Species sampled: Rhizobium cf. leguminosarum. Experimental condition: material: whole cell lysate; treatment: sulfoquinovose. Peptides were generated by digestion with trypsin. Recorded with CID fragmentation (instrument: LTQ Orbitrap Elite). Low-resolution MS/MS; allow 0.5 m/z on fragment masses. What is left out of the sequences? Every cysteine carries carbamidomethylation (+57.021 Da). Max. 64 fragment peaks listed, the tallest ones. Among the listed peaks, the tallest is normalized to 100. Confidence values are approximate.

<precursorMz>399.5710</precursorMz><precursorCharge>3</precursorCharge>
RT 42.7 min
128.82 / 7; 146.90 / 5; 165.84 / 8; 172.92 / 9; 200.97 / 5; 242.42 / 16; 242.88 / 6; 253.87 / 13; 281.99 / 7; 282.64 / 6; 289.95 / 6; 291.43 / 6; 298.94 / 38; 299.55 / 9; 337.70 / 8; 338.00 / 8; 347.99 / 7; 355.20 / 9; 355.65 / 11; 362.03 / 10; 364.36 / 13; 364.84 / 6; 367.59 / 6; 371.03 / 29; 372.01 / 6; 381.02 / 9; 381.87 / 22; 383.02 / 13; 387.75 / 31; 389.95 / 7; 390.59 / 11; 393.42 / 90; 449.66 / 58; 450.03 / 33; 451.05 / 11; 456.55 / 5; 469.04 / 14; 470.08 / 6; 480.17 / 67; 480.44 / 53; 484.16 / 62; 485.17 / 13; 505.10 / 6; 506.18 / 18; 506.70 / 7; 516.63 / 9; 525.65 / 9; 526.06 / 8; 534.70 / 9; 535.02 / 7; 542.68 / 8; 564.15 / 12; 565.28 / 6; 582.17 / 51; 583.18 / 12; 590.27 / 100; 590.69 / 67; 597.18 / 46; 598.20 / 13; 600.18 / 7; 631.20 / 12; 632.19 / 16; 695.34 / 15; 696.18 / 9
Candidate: QGITSIIISHK (0.99)
Modified residues: none | Error: -1.1 ppm | Intensity explained: 35% | Cleavages seen: 8 of 10 | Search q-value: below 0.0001 | Residues whose order the peaks leave open: T4-S5, S9-H10
Peak identities: y1 146.90 | y3 371.03 | y4 484.16 | y5 597.18 | y6++ 355.65 | y8++ 449.66 | y9++ 506.18 | y9+++ 338.00 | y10++ 534.70 | b6 600.18 | b3-NH3 281.99 | b3 or y5++ 298.94 | b10++ or y10-H2O++ 525.65 | precursor-H2O+++ 393.42 | y3 M+1 372.01 | y4 M+1 485.17 | y5 M+1 598.20